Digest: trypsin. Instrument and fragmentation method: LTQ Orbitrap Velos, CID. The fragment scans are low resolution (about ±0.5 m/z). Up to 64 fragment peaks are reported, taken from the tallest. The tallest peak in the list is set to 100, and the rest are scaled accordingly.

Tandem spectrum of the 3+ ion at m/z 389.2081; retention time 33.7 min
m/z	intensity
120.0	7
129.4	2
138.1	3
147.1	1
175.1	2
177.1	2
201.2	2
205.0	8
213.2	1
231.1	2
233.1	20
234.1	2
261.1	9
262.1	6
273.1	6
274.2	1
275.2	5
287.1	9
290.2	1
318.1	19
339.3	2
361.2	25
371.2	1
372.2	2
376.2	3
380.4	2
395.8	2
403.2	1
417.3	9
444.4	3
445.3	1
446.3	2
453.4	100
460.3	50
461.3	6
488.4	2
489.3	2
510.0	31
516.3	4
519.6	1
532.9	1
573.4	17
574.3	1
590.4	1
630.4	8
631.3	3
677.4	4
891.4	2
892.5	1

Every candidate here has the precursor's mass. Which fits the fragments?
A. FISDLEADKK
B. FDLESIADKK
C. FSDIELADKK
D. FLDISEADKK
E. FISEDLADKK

FLDISEADKK, listed as D. Match counts for b and y ions: 10 for A, 10 for B, 8 for C, 15 for D and 10 for E.

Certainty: firm, 99%
Matched peaks: 138.1 y2++, 233.1 a2, 261.1 b2, 275.2 y2, 287.1 y5-NH3++ or y5-H2O++, 339.3 y6++, 372.2 y3-H2O, 376.2 b3, 395.8 y7++, 446.3 b8++, 453.4 y8++, 510.0 y9++, 573.4 y5-NH3, 574.3 y5-NH3 M+1, 677.4 y6, 891.4 b8, 892.5 b8 M+1